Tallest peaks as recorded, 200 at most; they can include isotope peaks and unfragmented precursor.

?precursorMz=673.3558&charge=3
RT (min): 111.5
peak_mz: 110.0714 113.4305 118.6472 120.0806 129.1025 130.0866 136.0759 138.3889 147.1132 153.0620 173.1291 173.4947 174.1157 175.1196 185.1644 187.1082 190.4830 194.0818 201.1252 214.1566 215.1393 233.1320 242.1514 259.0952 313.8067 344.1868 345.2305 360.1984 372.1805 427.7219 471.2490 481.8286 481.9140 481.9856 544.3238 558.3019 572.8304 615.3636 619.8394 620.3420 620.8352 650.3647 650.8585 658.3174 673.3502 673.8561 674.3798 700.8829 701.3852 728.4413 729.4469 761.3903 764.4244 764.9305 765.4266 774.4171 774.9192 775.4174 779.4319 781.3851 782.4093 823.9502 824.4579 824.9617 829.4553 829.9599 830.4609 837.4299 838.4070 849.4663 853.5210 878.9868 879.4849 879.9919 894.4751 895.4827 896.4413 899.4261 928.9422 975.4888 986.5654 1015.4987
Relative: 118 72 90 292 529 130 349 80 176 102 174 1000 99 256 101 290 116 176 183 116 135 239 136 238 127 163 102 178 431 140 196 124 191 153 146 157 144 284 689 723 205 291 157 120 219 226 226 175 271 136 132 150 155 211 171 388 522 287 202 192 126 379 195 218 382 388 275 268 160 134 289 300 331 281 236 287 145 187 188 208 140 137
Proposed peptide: [Formyl]-TEIVFTGEKEQLAQAVAR
Confidence: likely
Lower-ranked matches: T[Formyl]EIVFTGEKEQLAQAVAR (unlikely)
Protein: Vigilin (HDLBP, Q00341) | Position in protein: 266-283 | Taxon: Homo sapiens
Identified fragments (top candidate): 120.0806 [Imm-F], 175.1196 [y1], 242.1514 [int AVA], 259.0952 [b2], 344.1868 [a3], 345.2305 [y3], 372.1805 [b3], 471.2490 [b4], 544.3238 [y5], 615.3636 [y6], 650.3647 [y12^2], 700.8829 [y13^2], 701.3852 [y13^2+i], 728.4413 [y7], 774.4171 [y14^2], 774.9192 [y14^2+i], 775.4174 [y14^2+2i], 823.9502 [y15^2], 824.4579 [y15^2+i], 824.9617 [y15^2+2i], 837.4299 [b15^2]

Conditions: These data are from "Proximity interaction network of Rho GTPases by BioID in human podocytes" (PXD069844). Material from Homo sapiens was analysed. Protein cleavage by trypsin. Spectra were acquired on Orbitrap Fusion.